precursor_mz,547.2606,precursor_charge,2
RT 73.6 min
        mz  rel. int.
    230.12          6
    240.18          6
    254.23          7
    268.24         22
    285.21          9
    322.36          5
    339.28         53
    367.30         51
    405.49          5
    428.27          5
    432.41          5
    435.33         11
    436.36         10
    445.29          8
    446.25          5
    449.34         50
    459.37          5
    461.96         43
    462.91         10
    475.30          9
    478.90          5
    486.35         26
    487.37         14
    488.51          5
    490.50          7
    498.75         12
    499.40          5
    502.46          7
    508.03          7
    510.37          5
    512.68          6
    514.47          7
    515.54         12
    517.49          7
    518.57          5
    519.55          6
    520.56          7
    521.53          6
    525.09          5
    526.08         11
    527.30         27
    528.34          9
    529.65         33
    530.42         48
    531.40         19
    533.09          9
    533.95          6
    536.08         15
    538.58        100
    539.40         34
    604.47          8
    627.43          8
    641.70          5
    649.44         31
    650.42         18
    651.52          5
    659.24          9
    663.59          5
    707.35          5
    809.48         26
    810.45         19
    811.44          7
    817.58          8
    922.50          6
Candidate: GNLC[+57.0215]VN[+0.9840]LM[+15.9949]R
Chance of being right: 0.95
Lower-ranked matches: n/a
PTMs: carbamidomethylation on C4, deamidation on N6 and oxidation on M8; Mass error: +1.0 ppm; Matched intensity: 33%; Measured neutral mass: 1092.507 Da; Residues whose order the peaks leave open: G1-N2, V5-N6, M8-R9
Annotated peaks: parent-18(2+) (538.58); y7(2+) (461.96); y5 (649.44); b5-17 (527.30); y6 (809.48); b3-17 (268.24); y3 (435.33); b6 (659.24); b5-17+i (528.34); b3 (285.21); b4 (445.29); y7 (922.50); b4-17 (428.27); y2 (322.36)

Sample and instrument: Sample organism: Homo sapiens. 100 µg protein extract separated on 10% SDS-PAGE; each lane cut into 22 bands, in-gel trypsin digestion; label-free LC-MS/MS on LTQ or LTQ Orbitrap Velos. Sample details: material: carotid atherosclerotic plaque tissue; clinical group: carotid atherosclerosis; method: SDS-PAGE in-gel tryptic digest, label-free LC-MS/MS; fraction: gel band 1. The peptides come from proteins digested with trypsin. How were the ions fragmented? By CID. Fragment m/z values are accurate only to about 0.5.